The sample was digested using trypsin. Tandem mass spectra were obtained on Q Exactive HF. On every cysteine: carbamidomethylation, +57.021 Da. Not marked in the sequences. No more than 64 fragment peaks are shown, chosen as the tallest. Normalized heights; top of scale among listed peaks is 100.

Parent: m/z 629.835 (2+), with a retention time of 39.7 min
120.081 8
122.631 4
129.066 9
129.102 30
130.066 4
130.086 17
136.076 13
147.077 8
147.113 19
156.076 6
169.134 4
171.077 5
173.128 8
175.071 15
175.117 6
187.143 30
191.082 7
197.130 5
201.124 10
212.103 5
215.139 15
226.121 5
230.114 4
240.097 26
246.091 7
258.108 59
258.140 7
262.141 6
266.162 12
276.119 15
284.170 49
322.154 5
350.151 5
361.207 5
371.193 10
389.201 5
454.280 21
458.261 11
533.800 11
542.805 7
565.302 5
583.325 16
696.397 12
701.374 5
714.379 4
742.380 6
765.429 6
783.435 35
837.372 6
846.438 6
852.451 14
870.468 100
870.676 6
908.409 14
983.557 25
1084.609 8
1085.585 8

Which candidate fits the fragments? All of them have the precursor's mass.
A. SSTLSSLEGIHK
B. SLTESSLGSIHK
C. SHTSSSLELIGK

SSTLSSLEGIHK (A). Tally of matched b and y ions: 13 for A, 3 for B and 1 for C.

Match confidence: 0.99
Interpreted peaks:
- y1-H2O, 129.102
- y1-NH3, 130.086
- a2, 147.077
- y1, 147.113
- int. LS-CO, 173.128
- b2, 175.071
- int. TL-CO, 187.143
- int. TL-H2O, 197.130
- int. LS, 201.124
- int. TL, 215.139
- b3-H2O, 258.108
- y2-H2O, 266.162
- b3, 276.119
- y2, 284.170
- a4, 361.207
- b4-H2O, 371.193
- b4, 389.201
- y4, 454.280
- y10-H2O^2, 533.800
- y10^2, 542.805
- y5-H2O, 565.302
- y5, 583.325
- y6, 696.397
- y7-H2O, 765.429
- y7, 783.435
- y8-H2O, 852.451
- y8, 870.468
- y9, 983.557
- y10, 1084.609